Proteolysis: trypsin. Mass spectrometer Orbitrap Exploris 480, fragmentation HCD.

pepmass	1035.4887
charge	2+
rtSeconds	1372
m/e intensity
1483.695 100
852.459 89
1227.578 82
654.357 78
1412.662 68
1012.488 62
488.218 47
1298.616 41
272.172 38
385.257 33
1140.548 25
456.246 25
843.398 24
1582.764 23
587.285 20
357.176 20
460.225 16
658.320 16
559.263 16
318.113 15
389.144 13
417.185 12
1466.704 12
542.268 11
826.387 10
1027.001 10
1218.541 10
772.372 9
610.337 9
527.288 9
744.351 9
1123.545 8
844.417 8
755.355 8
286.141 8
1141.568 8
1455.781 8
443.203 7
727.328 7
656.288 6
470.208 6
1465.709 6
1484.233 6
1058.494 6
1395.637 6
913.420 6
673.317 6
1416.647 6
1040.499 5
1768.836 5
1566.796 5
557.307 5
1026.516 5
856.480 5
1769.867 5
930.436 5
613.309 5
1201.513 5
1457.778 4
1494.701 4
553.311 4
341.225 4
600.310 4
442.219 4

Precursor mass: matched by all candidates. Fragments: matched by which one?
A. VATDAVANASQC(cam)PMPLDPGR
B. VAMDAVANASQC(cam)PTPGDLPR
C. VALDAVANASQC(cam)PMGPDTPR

Chosen: B (VAMDAVANASQC(cam)PTPGDLPR).

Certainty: 0.99
Annotation:
  272.172 y2
  286.141 int. DAV
  318.113 int. AMD
  357.176 int. DAVA
  385.257 y3
  417.185 b4
  460.225 a5
  470.208 b5-18
  488.218 b5
  557.307 y5
  587.285 b6
  654.357 y6
  658.320 b7
  772.372 b8
  826.387 b9-17
  843.398 b9
  852.459 y8
  913.420 b10-17
  930.436 b10
  1012.488 y9
  1058.494 b11
  1140.548 y10
  1201.513 b12-17
  1218.541 b12
  1227.578 y11
  1298.616 y12
  1395.637 y13-17
  1412.662 y13
  1483.695 y14
  1582.764 y15
  1768.836 y17